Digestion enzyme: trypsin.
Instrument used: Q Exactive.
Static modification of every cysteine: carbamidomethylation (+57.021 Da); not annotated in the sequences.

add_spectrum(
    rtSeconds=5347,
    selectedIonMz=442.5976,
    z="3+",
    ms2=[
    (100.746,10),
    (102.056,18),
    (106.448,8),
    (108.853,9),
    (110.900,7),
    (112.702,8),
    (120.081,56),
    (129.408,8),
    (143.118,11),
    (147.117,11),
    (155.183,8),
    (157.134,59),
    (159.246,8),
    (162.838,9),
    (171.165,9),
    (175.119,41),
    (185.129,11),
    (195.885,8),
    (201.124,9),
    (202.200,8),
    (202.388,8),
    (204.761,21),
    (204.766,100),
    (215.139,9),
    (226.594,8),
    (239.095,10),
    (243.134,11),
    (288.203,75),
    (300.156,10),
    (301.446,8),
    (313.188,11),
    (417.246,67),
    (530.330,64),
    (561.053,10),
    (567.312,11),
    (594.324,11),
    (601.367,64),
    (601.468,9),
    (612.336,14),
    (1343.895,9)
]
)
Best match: QAILEGLAIELR - 99%
Calculated monoisotopic mass: 1324.7715 Da
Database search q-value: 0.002
Stretches of unproven order: Q1-I3, L4-G6
Peak assignments: 102.056 -> immonium E | 157.134 -> int(AI-CO) | 175.119 -> y1 | 185.129 -> int(AI) | 215.139 -> int(LE-CO) | 243.134 -> int(LE) | 288.203 -> y2 | 300.156 -> int(LEG) | 313.188 -> b3 | 417.246 -> y3 | 530.330 -> y4 | 594.324 -> b6-H2O | 601.367 -> y5 | 612.336 -> b6